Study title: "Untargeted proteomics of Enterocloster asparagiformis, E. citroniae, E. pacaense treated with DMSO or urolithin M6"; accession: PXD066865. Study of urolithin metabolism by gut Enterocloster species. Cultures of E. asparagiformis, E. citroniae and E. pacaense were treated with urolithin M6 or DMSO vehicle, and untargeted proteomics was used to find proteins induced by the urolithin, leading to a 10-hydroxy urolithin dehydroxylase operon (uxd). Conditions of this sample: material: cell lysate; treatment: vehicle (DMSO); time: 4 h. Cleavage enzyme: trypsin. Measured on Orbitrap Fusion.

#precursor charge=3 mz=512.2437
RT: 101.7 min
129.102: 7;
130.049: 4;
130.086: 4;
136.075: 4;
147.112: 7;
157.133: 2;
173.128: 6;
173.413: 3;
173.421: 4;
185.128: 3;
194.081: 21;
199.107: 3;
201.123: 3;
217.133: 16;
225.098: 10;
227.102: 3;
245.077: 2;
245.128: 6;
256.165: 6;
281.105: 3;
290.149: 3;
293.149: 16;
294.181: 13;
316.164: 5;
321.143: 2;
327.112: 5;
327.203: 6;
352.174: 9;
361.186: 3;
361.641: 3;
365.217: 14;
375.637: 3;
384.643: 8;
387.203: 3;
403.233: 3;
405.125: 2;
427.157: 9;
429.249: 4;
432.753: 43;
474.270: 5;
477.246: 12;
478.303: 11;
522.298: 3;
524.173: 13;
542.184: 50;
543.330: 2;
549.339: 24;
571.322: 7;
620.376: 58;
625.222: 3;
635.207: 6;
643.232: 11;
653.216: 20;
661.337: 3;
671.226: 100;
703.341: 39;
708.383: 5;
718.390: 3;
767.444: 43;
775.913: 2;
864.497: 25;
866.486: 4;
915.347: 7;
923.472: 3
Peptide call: HSSDDEPFAALAFK
Chance of being right: 99%
Modified residues: none
Formula: C69H99N17O23
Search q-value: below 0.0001
Order not fixed by the main ion series: H1-S2, S3-D4
Matched peaks: y1-H2O at 129.10, y1-NH3 at 130.09, y1 at 147.11, internal AL-CO at 157.13, internal AL at 185.13, internal EP-CO at 199.11, internal PF-CO at 217.13, b2 at 225.10, internal EP at 227.10, internal DE at 245.08, internal PF at 245.13, internal AAL at 256.17, internal FAA at 290.15, y2 at 294.18, internal PFA at 316.16, b6-H2O^2 at 327.11, internal AALA at 327.20, y3 at 365.22, b7-H2O^2 at 375.64, b7^2 at 384.64, internal PFAA at 387.20, internal FAAL at 403.23, internal SSDD at 405.13, b4 at 427.16, y8^2 at 432.75, y4 at 478.30, b5-H2O at 524.17, b5 at 542.18, y5 at 549.34, internal PFAALA at 571.32, y6 at 620.38, a6 at 643.23, b6-H2O at 653.22, b6 at 671.23, y7 at 767.44, y8 at 864.50, b8 at 915.35